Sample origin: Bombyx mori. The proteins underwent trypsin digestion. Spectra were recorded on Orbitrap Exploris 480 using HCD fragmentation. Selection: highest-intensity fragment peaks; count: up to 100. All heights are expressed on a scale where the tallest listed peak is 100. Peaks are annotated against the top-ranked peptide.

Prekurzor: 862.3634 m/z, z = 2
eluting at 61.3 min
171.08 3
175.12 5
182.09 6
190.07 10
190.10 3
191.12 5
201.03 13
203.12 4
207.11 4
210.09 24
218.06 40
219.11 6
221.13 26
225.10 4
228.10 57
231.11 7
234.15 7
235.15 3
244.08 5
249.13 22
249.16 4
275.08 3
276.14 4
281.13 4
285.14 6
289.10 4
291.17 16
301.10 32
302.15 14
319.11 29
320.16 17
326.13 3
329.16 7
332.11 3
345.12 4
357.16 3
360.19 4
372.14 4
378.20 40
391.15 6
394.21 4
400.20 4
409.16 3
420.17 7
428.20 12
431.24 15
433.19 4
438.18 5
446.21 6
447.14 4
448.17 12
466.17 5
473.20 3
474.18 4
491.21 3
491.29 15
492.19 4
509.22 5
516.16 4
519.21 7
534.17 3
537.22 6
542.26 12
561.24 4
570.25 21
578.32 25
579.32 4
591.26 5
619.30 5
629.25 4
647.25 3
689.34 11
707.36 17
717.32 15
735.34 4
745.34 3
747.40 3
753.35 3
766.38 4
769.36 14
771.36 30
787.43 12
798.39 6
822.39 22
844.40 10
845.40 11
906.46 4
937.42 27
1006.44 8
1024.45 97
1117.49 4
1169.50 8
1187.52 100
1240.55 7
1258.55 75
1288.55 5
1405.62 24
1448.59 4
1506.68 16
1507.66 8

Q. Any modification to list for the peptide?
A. Yes, it carries carbamidomethylation on C2.

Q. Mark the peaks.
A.
ion	m/z
y2 +SK	234.15
y3 +G	291.17
y4 +S	378.20
y5 +L	491.29
y6 +S	578.32
y7 +E	707.36
y8 +D	822.39
y9 +D	937.42
y10 +S	1024.45
y11 +Y	1187.52
y12 +A	1258.55
y13 +F	1405.62
y14 +T	1506.68
b2 +GC(cam)	218.06
b3 +T	319.11
b5 +FA	537.22
y4-H2O	360.19
y10-H2O	1006.44
y11-H2O	1169.50
b3-H2O	301.10
b4-H2O	448.17
b5-H2O	519.21
a2	190.07
a5	509.22
int. FA-CO	191.12
int. FA	219.11
int. TF-CO	221.13
int. TF-H2O	231.11
int. TF	249.13
int. TFA-H2O	302.15
int. TFA	320.16
int. DES	332.11
int. C(cam)TF-H2O	391.15
int. C(cam)TF	409.16
int. SDDE	447.14

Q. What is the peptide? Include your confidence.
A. GC(cam)TFAYSDDESLSGSK (prob. 99%)

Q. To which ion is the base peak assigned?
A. The m/z 1187.52 peak is y11, meaning the last 11 residues (YSDDESLSGSK), charge 1+.

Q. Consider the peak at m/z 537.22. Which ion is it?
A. Assignment for m/z 537.22: b5, i.e. the first 5 residues (GCTFA), charge 1+.

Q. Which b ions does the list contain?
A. b2, b3 and b5.

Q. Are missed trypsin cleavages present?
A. None.